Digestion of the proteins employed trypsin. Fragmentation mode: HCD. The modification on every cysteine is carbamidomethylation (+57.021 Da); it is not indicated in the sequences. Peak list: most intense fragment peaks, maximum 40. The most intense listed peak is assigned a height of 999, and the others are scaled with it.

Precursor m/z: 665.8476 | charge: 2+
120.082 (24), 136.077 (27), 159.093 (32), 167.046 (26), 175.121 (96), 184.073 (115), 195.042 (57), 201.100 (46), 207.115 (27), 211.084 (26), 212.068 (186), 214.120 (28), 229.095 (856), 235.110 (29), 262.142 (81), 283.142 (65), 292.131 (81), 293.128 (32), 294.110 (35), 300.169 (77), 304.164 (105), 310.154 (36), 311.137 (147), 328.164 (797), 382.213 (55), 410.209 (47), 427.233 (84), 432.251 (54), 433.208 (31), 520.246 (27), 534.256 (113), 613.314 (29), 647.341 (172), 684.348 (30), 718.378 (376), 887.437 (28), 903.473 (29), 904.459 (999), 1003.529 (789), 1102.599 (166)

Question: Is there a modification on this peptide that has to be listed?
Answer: Yes, deamidation on Q10.

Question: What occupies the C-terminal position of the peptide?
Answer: Arginine [R].

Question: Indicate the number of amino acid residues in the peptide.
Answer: 11 residues long.

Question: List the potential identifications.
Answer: NNVVWALTEQ[+0.9840]R
Conf.: 0.99
Other candidates: none found

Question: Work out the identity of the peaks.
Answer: 159.093 W immonium | 175.121 y1 | 201.100 a2 | 211.084 b2-H2O | 212.068 b2-NH3 | 214.120 NV internal | 229.095 b2 | 300.169 a3 | 304.164 y2 | 310.154 b3-H2O | 311.137 b3-NH3 | 328.164 b3 | 410.209 b4-NH3 | 427.233 b4 | 433.208 y3 | 534.256 y4 | 613.314 b5 | 647.341 y5 | 684.348 b6 | 718.378 y6 | 887.437 y7-NH3 | 904.459 y7 | 1003.529 y8 | 1102.599 y9